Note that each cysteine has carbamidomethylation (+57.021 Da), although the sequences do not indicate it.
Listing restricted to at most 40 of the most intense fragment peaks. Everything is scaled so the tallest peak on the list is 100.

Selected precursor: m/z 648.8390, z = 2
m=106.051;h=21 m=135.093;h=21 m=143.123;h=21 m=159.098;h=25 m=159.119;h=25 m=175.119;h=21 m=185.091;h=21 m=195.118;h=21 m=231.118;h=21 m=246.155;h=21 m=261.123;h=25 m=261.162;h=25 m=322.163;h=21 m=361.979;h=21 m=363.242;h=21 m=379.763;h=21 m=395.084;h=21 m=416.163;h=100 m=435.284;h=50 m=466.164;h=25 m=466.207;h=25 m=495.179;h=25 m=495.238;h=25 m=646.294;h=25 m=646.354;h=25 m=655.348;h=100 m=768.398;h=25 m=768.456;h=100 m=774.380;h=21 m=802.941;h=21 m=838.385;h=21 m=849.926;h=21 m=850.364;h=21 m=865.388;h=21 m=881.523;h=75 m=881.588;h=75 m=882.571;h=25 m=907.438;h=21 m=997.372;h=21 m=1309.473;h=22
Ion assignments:
175.12: y1
655.35: y5
768.46: y6
881.52: y7
416.16: b3
Candidate peptides:
#1 NDWILGYLFR (90%)
PTMs: none
Chemical formula: C63H89N15O15
Mass error: -2.2 ppm
Explained intensity: 31%
Bonds covered: 4 of 9
Measured neutral mass: 1295.663 Da
Order taken from the database: N1-W3, G6-F9

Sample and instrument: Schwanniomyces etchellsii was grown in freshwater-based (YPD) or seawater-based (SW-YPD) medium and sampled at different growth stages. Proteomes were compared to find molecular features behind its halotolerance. Experimental condition: organism: Schwanniomyces etchellsii; strain: CECT 11406; material: yeast cells. Cleavage enzyme: trypsin. The instrument in this experiment was TripleTOF 6600+.